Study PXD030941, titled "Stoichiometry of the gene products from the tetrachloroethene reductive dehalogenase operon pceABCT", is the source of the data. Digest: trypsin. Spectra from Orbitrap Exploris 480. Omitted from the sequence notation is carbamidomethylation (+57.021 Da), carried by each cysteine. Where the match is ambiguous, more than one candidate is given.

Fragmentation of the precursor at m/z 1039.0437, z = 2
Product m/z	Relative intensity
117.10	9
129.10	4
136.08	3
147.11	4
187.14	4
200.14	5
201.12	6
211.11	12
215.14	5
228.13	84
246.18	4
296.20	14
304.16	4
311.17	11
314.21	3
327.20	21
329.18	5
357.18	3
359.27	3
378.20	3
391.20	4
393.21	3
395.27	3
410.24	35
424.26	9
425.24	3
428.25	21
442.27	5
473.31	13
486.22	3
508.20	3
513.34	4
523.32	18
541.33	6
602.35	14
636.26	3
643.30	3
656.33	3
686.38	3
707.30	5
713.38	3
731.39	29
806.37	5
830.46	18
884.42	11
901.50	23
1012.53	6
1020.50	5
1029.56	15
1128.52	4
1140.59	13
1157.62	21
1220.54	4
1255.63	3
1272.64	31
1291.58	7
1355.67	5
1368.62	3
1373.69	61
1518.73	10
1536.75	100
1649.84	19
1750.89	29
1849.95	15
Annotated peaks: 1536.75 = y13; 228.13 = b2; 1373.69 = y12; 410.24 = b4-H2O; 1272.64 = y11; 731.39 = y6; 1750.89 = y15; 901.50 = y8; 327.20 = b3; 1157.62 = y10; 428.25 = b4; 1649.84 = y14; 523.32 = b5-H2O; 830.46 = y7; 1029.56 = y9; 1849.95 = y16; 602.35 = y5; 296.20 = VTI-H2O internal; 473.31 = y4; 1140.59 = y10-NH3; 211.11 = b2-NH3; 311.17 = QVT-H2O internal; 1518.73 = y13-H2O; 201.12 = VT internal; 541.33 = b5; 1012.53 = y9-NH3; 200.14 = a2; 1355.67 = y12-H2O; 329.18 = QVT internal; 215.14 = TI internal; 442.27 = QVTI internal; 147.11 = y1; 513.34 = a5; 129.10 = y1-H2O; 246.18 = y2; 187.14 = TI-CO internal; 378.20 = TIY internal; 314.21 = VTI internal; 357.18 = ENL internal; 136.08 = Imm-Y; 686.38 = b6-H2O; 508.20 = YTDQ internal; 1255.63 = y11-NH3; 486.22 = EENL internal; 359.27 = y3; 713.38 = y6-H2O
Match: VQVTIYTDQQAVEENLVK
Estimated confidence: confident, 99%
Could also be: none
Calculated mass: 2076.0739 Da | Precursor error: -0.5 ppm | Backbone bonds with an ion: 16 of 17